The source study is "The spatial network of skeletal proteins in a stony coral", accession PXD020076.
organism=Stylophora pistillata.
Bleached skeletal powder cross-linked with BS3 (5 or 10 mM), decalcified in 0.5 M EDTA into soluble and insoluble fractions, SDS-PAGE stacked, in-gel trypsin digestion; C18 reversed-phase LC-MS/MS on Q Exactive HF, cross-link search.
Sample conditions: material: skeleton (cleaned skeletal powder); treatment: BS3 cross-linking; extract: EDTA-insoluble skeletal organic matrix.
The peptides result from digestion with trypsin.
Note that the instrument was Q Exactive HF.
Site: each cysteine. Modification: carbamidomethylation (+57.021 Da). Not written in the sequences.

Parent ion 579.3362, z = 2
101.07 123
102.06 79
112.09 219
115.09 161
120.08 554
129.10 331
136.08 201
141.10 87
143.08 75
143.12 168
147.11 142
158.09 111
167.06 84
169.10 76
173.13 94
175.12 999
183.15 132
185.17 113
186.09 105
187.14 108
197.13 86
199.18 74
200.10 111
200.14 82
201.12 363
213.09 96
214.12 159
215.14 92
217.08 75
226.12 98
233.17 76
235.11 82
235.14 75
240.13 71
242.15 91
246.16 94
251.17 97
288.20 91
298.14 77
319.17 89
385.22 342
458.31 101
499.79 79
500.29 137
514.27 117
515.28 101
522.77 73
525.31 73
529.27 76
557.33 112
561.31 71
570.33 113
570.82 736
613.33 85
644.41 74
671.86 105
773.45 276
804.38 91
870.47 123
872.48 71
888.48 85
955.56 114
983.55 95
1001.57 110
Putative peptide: RLDEVVGTLR (99%)
Calculated monoisotopic mass: 1156.6564 Da; Matched intensity: 40%; Bonds covered: 7 of 9; Protein's organism: Stylophora pistillata; Neutral mass: 1156.658 Da
Fragment matches: 175.12 = y1, 570.82 = p-NH3^2, 385.22 = b3, 773.45 = y7, 112.09 = imm. R-NH3, 870.47 = b8, 514.27 = b4, 955.56 = a9, 570.33 = p-H2O^2, 158.09 = y1-NH3, 1001.57 = y9, 983.55 = b9, 288.20 = y2, 613.33 = b5, 888.48 = y8, 102.06 = imm. E, 644.41 = y6